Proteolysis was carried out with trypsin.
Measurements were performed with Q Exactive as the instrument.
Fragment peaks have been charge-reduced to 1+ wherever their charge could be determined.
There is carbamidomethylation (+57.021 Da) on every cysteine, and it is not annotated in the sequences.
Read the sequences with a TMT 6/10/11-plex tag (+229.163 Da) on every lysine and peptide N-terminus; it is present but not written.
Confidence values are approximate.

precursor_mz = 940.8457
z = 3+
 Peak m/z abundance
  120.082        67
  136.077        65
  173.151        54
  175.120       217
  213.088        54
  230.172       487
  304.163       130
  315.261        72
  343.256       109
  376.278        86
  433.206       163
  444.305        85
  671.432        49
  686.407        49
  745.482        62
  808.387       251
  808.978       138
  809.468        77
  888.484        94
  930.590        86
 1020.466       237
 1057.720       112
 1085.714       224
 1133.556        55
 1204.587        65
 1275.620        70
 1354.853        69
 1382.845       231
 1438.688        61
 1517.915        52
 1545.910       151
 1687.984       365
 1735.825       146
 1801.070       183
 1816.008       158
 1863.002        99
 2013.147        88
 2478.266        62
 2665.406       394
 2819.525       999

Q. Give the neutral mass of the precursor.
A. 2819.515 Da, i.e. (m/z − 1.00728) × 3.

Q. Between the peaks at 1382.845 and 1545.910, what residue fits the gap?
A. A residue mass of 163.063, that of tyrosine (Y), matches the observed gap of 163.065.

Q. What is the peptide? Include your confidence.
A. {"LTINGKPAEYAALPDFLDEER": "99%"}

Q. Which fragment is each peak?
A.
imm F: 120.082
imm Y: 136.077
y1: 175.120
PD internal: 213.088
intact tag: 230.172
y2: 304.163
a1: 315.261
b1: 343.256
y3: 433.206
b2: 444.305
b4: 671.432
y6: 808.387
b11(2+): 808.978
y8: 1020.466
a6: 1057.720
b6: 1085.714
y9: 1133.556
y10: 1204.587
y11: 1275.620
a9: 1354.853
b9: 1382.845
y12: 1438.688
a10: 1517.915
b10: 1545.910
b12: 1687.984
y15: 1735.825
b13: 1801.070
b15: 2013.147
y20: 2478.266